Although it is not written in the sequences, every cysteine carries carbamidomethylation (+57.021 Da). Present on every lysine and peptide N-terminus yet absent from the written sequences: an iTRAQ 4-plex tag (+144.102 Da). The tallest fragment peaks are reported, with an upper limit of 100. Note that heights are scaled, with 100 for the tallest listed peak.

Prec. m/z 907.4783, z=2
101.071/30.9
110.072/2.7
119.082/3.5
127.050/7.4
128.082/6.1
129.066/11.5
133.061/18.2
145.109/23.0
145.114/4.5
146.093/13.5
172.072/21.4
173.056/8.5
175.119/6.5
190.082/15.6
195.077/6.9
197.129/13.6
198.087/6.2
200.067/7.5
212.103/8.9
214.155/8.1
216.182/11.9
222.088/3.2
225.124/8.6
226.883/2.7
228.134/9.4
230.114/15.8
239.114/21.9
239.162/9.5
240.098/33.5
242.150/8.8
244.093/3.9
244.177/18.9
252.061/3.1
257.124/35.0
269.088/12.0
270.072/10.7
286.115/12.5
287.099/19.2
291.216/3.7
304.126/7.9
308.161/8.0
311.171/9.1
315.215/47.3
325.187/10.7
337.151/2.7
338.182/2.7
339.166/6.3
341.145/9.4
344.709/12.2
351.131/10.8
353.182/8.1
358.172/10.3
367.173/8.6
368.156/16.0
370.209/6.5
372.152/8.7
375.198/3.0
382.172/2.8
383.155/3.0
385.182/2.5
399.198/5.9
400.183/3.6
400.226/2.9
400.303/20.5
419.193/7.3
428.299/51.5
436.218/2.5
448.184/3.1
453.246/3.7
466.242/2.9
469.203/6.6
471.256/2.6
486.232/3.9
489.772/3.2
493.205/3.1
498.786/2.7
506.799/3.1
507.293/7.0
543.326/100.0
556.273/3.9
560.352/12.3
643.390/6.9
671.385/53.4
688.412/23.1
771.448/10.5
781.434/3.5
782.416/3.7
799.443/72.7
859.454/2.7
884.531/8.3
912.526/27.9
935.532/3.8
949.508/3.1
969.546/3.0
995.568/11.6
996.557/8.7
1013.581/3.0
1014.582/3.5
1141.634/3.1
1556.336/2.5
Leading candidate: VAIDQQLTQQQLNGN
Probability correct: 99%
Modified residues: only the fixed ones
Formula: C73[13C]3H128N23[15N]O27
Calculated monoisotopic mass: 1812.9452 Da
Error: -1.7 ppm
Intensity explained: 65%
Protein: PHD finger protein 6 (Phf6, Q9D4J7)
Location: 350-364
Measured neutral mass: 1812.942 Da
Residues the ladder does not order: Q10-L12
Fragment assignments:
- Imm-Q, 101.07
- y1, 133.06
- whole tag, 145.11
- y2-18, 172.07
- y2-17, 173.06
- y2, 190.08
- int TQ-18, 212.10
- int QL-28, 214.16
- a1, 216.18
- int LN, 228.13
- int TQ, 230.11
- int QL, 242.15
- int DQ, 244.09
- b1, 244.18
- int QQ, 257.12
- y3-18, 286.12
- y3-17, 287.10
- y3, 304.13
- b2, 315.22
- int TQQ, 358.17
- int QQL, 370.21
- int DQQ, 372.15
- int QQQ, 385.18
- y4-18, 399.20
- y4-17, 400.18
- a3, 400.30
- b3, 428.30
- int QQLT, 471.26
- int TQQQ, 486.23
- b4, 543.33
- a5, 643.39
- b5, 671.39
- a6, 771.45
- b6-18, 781.43
- b6-17, 782.42
- b6, 799.44
- a7, 884.53
- b7, 912.53
- b8-18, 995.57
- b8-17, 996.56
- b8, 1013.58
- b8 isotope, 1014.58
- b9, 1141.63

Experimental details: The sample analysed here came from Mus musculus. Recorded for this sample: material: primary astrocytes; extract: singly phosphorylated peptides; fraction: 2. The digest was prepared with trypsin. Acquired on Q Exactive.